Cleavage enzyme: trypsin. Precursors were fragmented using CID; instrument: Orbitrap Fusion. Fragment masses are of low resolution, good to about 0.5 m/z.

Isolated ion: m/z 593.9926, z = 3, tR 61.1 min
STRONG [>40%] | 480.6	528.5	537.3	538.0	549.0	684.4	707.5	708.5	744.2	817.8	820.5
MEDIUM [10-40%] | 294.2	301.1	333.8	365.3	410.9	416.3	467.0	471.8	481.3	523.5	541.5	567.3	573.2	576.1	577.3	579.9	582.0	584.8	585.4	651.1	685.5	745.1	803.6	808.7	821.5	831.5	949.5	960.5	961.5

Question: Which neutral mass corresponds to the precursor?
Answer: From (m/z − 1.00728) × 3 we get 1778.956 Da.

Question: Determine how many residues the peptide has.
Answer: Length: 16 residues.

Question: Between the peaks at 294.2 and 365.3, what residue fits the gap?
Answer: The spacing of 71.1 matches alanine (A), whose residue mass is 71.0.

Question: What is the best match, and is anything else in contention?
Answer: RAVAGTQFEILNDAFK (0.99)

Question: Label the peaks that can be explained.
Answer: 294.2 (y2) | 365.3 (y3) | 707.5 (y6) | 820.5 (y7) | 410.9 (y7^2) | 949.5 (y8) | 549.0 (y9^2) | 684.4 (b7) | 831.5 (b8) | 416.3 (b8^2) | 960.5 (b9) | 480.6 (b9^2) | 537.3 (b10^2) | 651.1 (b12^2) | 744.2 (b14^2) | 817.8 (b15^2) | 577.3 (y5-17) | 471.8 (b9-18^2) | 528.5 (b10-18^2) | 685.5 (b7 iso1) | 821.5 (y7 iso1) | 961.5 (b9 iso1)